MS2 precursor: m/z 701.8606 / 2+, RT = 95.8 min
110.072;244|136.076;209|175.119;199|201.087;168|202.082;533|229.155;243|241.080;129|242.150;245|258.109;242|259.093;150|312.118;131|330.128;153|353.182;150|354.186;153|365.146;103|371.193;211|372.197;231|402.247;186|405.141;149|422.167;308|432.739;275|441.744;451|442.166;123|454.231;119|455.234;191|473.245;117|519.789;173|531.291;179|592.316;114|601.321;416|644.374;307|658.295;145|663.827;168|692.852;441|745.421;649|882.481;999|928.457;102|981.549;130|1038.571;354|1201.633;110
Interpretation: SNYGVHTLEINR (confidence 99%)
Formula: C60H95N19O20
Monoisotopic mass: 1401.7001 Da
Share of listed intensity explained: 69%
Bonds covered: 9 of 11
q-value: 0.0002
Protein: Myomesin-2 (MYOM2, P54296)
Measured neutral mass: 1401.707 Da
Specificity: one end was not made by the enzyme
Order not shown by the fragments: S1-N2, I10-N11
Fragment annotation: y7 = 882.481 | y6 = 745.421 | b2 = 202.082 | y7^2+ = 441.744 | precursor-18^2+ = 692.852 | y10^2+ = 601.321 | y9 = 1038.571 | b4 = 422.167 | y5 = 644.374 | y7-18^2+ = 432.739 | imm(H) = 110.072 | imm(Y) = 136.076 | y1 = 175.119 | y3 = 402.247 | y4 = 531.291 | y9^2+ = 519.789 | b4-17 = 405.141 | b6 = 658.295 | y8 = 981.549 | y10-18^2+ = 592.316 | y10 = 1201.633 | b3 = 365.146

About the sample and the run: Sample: Homo sapiens. Sample conditions: run type: pooled QC; method: Q Exactive HF-X, label-free data-dependent acquisition, unfractionated. Proteins were proteolysed with trypsin. Precursors were fragmented using HCD.